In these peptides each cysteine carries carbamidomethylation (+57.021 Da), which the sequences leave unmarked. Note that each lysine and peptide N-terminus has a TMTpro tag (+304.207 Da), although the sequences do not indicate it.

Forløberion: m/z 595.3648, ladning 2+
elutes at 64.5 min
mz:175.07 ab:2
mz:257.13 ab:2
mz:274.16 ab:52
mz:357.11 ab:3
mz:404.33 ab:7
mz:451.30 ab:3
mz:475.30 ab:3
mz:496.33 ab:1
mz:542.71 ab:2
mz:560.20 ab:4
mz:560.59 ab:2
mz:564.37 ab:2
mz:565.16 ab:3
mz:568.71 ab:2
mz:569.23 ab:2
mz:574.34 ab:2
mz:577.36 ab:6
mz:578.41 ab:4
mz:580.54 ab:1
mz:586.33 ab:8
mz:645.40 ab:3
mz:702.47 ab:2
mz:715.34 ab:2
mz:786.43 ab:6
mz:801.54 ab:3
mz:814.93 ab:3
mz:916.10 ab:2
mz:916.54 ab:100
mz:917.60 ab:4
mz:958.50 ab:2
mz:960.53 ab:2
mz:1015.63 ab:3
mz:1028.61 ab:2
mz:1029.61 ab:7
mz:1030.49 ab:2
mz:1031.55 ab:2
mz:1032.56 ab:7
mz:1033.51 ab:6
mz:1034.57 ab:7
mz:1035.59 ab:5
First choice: VAGLGVDVR
Chance of being right: 0.99
Could also be: none
PTMs: only the fixed ones
Theoretical neutral mass: 1188.7151 Da
Precursor error: -0.1 ppm
Species: Streptomyces formicae
Observed mass: 1188.715 Da
Residues the ladder does not order: G3-L4
Peaks accounted for:
mz:175.07 ab:2 <y1>
mz:257.13 ab:2 <y2-NH3>
mz:274.16 ab:52 <y2>
mz:357.11 ab:3 <?>
mz:404.33 ab:7 <b1>
mz:451.30 ab:3 <?>
mz:475.30 ab:3 <b2>
mz:496.33 ab:1 <?>
mz:542.71 ab:2 <?>
mz:560.20 ab:4 <?>
mz:560.59 ab:2 <?>
mz:564.37 ab:2 <?>
mz:565.16 ab:3 <?>
mz:568.71 ab:2 <?>
mz:569.23 ab:2 <?>
mz:574.34 ab:2 <?>
mz:577.36 ab:6 <?>
mz:578.41 ab:4 <?>
mz:580.54 ab:1 <?>
mz:586.33 ab:8 <p-H2O(2+)>
mz:645.40 ab:3 <b4>
mz:702.47 ab:2 <b5>
mz:715.34 ab:2 <y7>
mz:786.43 ab:6 <y8>
mz:801.54 ab:3 <b6>
mz:814.93 ab:3 <?>
mz:916.10 ab:2 <?>
mz:916.54 ab:100 <b7>
mz:917.60 ab:4 <b7+i>
mz:958.50 ab:2 <?>
mz:960.53 ab:2 <?>
mz:1015.63 ab:3 <b8>
mz:1028.61 ab:2 <?>
mz:1029.61 ab:7 <?>
mz:1030.49 ab:2 <?>
mz:1031.55 ab:2 <?>
mz:1032.56 ab:7 <?>
mz:1033.51 ab:6 <?>
mz:1034.57 ab:7 <?>
mz:1035.59 ab:5 <?>

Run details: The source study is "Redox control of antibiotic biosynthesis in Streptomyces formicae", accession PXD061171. Organism: Streptomyces formicae. The sample: material: whole-cell biomass; medium: SFM agar; time: 5 days growth. The protein sample was treated with trypsin for digestion. The fragmentation method was CID, and the measurements were made on Orbitrap Eclipse. Expect fragment mass errors of up to 0.5 m/z.